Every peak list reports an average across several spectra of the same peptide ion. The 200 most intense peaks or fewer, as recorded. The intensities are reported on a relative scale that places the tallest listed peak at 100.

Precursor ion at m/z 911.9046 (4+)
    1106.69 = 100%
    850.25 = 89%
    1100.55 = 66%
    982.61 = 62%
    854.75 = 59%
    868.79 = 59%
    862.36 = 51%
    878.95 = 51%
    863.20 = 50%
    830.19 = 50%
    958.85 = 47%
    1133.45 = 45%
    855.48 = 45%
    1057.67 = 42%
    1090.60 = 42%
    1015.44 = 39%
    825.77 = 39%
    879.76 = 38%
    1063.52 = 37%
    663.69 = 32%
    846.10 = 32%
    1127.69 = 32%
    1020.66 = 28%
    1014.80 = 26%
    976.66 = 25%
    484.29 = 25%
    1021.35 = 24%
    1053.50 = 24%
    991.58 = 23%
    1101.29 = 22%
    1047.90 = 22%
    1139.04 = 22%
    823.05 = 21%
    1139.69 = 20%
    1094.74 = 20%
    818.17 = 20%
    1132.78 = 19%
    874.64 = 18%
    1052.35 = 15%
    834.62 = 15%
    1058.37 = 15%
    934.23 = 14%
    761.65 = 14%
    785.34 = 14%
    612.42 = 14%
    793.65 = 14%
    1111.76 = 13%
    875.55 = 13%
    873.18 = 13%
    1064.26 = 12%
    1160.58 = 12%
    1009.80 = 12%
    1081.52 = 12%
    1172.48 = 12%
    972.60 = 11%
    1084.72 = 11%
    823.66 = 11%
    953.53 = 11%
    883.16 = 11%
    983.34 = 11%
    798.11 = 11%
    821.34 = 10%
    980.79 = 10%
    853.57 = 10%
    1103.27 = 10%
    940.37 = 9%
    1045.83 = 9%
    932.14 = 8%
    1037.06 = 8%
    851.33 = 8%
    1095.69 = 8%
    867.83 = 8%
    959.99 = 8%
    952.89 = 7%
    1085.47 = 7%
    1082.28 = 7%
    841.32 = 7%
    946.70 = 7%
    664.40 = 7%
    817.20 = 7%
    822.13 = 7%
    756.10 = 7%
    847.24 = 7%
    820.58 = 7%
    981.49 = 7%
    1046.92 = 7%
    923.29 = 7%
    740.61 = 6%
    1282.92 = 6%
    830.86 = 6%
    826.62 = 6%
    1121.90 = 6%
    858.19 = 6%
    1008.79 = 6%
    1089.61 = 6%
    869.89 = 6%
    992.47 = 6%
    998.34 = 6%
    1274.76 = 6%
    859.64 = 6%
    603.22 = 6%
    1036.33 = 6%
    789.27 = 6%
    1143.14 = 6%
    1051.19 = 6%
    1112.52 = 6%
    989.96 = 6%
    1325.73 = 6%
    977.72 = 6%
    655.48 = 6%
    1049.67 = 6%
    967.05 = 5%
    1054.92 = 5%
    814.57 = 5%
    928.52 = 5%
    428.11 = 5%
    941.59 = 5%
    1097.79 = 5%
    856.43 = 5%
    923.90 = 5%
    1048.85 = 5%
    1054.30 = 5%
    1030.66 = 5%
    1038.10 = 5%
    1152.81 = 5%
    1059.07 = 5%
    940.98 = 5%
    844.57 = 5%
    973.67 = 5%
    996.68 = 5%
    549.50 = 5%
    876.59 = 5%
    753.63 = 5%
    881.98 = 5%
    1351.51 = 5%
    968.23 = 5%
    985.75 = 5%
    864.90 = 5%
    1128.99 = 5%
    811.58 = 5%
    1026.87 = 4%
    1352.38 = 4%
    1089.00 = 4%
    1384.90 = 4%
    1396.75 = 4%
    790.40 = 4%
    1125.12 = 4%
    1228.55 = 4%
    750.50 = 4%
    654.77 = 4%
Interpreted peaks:
* 850.25 = b22+++
* 854.75 = y7
* 855.48 = y21+++ or b23-H3PO4+++
* 1063.52 = b10-H2O or y28-H3PO4+++
* 484.29 = y4
* 1053.50 = a10 or y27+++
* 1139.04 = y29+++
* 834.62 = b15++
* 934.23 = y23+++
* 612.42 = y5
* 1111.76 = b20-H3PO4++
* 1160.58 = b20++
* 1081.52 = b10
* 740.61 = y6
* 603.22 = b5
* 1325.73 = y11
* 1228.55 = y10
Top candidate: MVEQDAGNVHSNNRDQNS[+79.9663]NEPMNENKQPIVR (50%) / MVEQDAGNVHS[+79.9663]NNRDQNSNEPMNENKQPIVR (45%)

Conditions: Source organism: Plasmodium falciparum. Spectra were acquired by CID fragmentation. The fragment scans are low resolution (about ±0.5 m/z).